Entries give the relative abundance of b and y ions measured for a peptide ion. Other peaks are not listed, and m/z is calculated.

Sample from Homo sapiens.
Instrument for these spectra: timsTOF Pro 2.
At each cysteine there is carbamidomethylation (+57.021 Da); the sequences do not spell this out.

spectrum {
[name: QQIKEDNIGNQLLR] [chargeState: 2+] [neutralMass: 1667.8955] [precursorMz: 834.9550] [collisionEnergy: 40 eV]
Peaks
370.2085: 559 = b_3
529.3456: 999 = y_4
700.4100: 726 = y_6
927.5370: 540 = y_8
1042.5640: 581 = y_9
1140.5643: 227 = b_10
1171.6066: 699 = y_10
1299.7015: 386 = y_11
1412.7856: 372 = y_12
}

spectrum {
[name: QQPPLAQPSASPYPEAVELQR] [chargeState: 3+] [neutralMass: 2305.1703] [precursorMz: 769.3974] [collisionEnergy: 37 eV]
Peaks
354.1772: 920 = b_3
471.2562: 717 = y_8 2+
635.3511: 193 = b_6
644.3726: 574 = y_5
763.4097: 524 = b_7
941.5051: 673 = y_8
1105.5636: 129 = b_11
1201.6212: 999 = y_10
}

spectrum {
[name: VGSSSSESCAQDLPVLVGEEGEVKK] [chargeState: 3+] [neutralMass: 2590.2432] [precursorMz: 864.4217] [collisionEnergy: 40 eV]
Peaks
560.3402: 669 = y_5
634.2679: 650 = b_7
642.3639: 999 = y_12 2+
689.3828: 659 = y_6
820.4487: 382 = y_15 2+
855.9673: 598 = y_16 2+
875.4469: 683 = y_8
881.3306: 478 = b_9
935.9826: 421 = y_17 2+
952.3677: 492 = b_10
974.5153: 540 = y_9
979.4986: 621 = y_18 2+
1087.5359: 196 = y_20 2+
1087.5994: 626 = y_10
1131.0519: 258 = y_21 2+
1174.5680: 531 = y_22 2+
1218.0840: 607 = y_23 2+
1283.7206: 497 = y_12
1308.5372: 488 = b_13
}

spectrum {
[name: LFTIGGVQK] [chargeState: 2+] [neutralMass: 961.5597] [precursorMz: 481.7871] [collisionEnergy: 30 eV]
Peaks
261.1598: 337 = b_2
275.1714: 235 = y_2
362.2074: 188 = b_3
374.2398: 248 = y_3
431.2613: 135 = y_4
475.2915: 116 = b_4
488.2827: 860 = y_5
589.3344: 193 = b_6
601.3668: 547 = y_6
702.4145: 999 = y_7
849.4829: 263 = y_8
}

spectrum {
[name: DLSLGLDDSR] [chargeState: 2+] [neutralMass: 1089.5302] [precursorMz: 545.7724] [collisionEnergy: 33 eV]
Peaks
229.1183: 229 = b_2
262.1510: 496 = y_2
316.1503: 261 = b_3
377.1779: 142 = y_3
486.2558: 183 = b_5
492.2049: 275 = y_4
605.2889: 440 = y_5
662.3104: 999 = y_6
775.3945: 412 = y_7
862.4265: 245 = y_8
}

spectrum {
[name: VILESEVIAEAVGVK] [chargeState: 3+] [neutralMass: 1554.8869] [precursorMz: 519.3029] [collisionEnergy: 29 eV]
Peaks
303.2027: 759 = y_3
455.2864: 848 = b_4
473.3082: 862 = y_5
602.3508: 999 = y_6
671.3610: 678 = b_6
672.3745: 835 = y_13 2+
673.3879: 759 = y_7
770.4294: 739 = b_7
786.4720: 397 = y_8
885.5404: 855 = y_9
}

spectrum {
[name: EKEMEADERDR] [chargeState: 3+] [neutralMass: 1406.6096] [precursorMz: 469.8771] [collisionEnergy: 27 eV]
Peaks
258.1448: 544 = b_2
288.1484: 880 = y_4 2+
381.1805: 837 = y_6 2+
446.2470: 205 = y_3
511.2220: 431 = y_8 2+
575.2896: 269 = y_4
575.7433: 999 = y_9 2+
690.3165: 309 = y_5
833.3345: 556 = b_7
962.3771: 434 = b_8
}

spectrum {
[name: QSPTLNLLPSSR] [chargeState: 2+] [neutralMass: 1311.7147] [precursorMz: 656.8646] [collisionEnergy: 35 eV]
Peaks
313.1506: 197 = b_3
414.1983: 449 = b_4
446.2358: 999 = y_4
527.2824: 307 = b_5
559.3198: 489 = y_5
672.4039: 300 = y_6
754.4094: 227 = b_7
786.4468: 477 = y_7
867.4935: 278 = b_8
899.5309: 227 = y_8
1000.5786: 158 = y_9
1097.6313: 408 = y_10
}

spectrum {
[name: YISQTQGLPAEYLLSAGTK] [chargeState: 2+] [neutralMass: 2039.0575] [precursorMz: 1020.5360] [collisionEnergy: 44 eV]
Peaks
277.1547: 715 = b_2
721.3516: 825 = b_6
891.4570: 860 = b_8
1149.6150: 833 = y_11
1319.7206: 999 = y_13
1447.7792: 173 = y_14
}

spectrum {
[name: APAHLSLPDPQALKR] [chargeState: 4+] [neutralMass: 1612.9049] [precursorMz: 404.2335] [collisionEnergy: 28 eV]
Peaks
244.1712: 453 = y_4 2+
308.2005: 280 = y_5 2+
356.7269: 713 = y_6 2+
377.1932: 467 = b_4
414.2403: 614 = y_7 2+
416.2980: 418 = y_3
462.7667: 576 = y_8 2+
487.3351: 981 = y_4
490.2773: 342 = b_5
519.3087: 242 = y_9 2+
577.3093: 324 = b_6
615.3937: 642 = y_5
619.3668: 283 = y_11 2+
690.3933: 245 = b_7
712.4464: 999 = y_6
787.4461: 137 = b_8
827.4734: 353 = y_7
924.5261: 386 = y_8
1237.7263: 266 = y_11
}

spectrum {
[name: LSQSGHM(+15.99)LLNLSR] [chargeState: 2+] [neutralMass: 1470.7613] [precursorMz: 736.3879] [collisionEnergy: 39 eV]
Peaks
262.1510: 999 = y_2
489.2780: 718 = y_4
602.3621: 581 = y_5
610.2944: 731 = b_6
715.4461: 653 = y_6
757.3298: 771 = b_7
862.4815: 875 = y_7
870.4138: 640 = b_8
999.5404: 385 = y_8
1056.5619: 849 = y_9
1143.5939: 516 = y_10
}